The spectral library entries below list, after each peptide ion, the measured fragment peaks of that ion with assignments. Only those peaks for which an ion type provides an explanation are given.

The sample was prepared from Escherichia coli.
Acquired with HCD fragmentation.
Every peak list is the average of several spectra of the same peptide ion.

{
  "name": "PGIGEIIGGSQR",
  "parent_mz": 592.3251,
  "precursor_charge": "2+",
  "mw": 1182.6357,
  "mz": [916.474, 617.330, 155.080, 504.247, 730.413, 1086.576, 454.225, 268.163, 859.453, 1029.556, 567.307, 539.313, 175.117, 325.184, 447.227, 240.168, 583.314, 426.230, 436.214, 127.085, 680.390, 297.189, 487.222, 600.306, 357.173, 898.464, 652.396, 549.296, 187.069, 841.447, 390.206, 158.091, 303.175, 286.148, 1068.570, 534.787],
  "intensity": [1000, 718, 671, 616, 501, 447, 291, 229, 224, 207, 160, 122, 115, 100, 93, 91, 86, 78, 68, 66, 63, 55, 48, 36, 35, 34, 34, 32, 25, 24, 24, 21, 20, 18, 17, 16],
  "ion": ["y9", "y6", "b2", "y5", "y7", "y11", "b5", "b3", "y8", "y10", "b6", "a6", "y1", "b4", "y4", "a3", "prec-H2O^2", "a5", "b5-H2O", "a2", "b7", "a4", "y5-NH3", "y6-NH3", "GIGE internal", "y9-H2O", "a7", "b6-H2O", "GE internal", "y8-H2O", "y3", "y1-NH3", "y2", "y2-NH3", "y11-H2O", "y11-H2O^2"]
}
Posterior probability: 0.99

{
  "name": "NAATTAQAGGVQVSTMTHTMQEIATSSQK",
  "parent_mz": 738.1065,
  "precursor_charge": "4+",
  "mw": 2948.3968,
  "mz": [129.102, 186.087, 147.113, 110.071, 158.093, 101.071, 621.325, 130.087, 550.285, 449.236, 257.125, 680.835, 530.252, 214.119, 362.204, 1122.562, 102.055, 658.321, 890.919, 258.146, 843.406, 240.099, 734.411, 257.161, 512.245],
  "intensity": [1000, 680, 678, 630, 622, 577, 447, 372, 333, 321, 306, 272, 263, 257, 253, 251, 250, 242, 232, 226, 223, 220, 220, 216, 212],
  "ion": ["y1-H2O", "b2", "y1", "Imm-H", "a2", "Imm-Q", "y6", "y1-NH3", "y5", "y4", "b3", "y12^2", "b6", "GGV internal", "y3", "y10", "Imm-E", "b7", "y16^2", "y2-NH3", "b10", "b3-NH3", "y7", "y2-H2O", "b6-H2O"]
}
Posterior probability: 0.99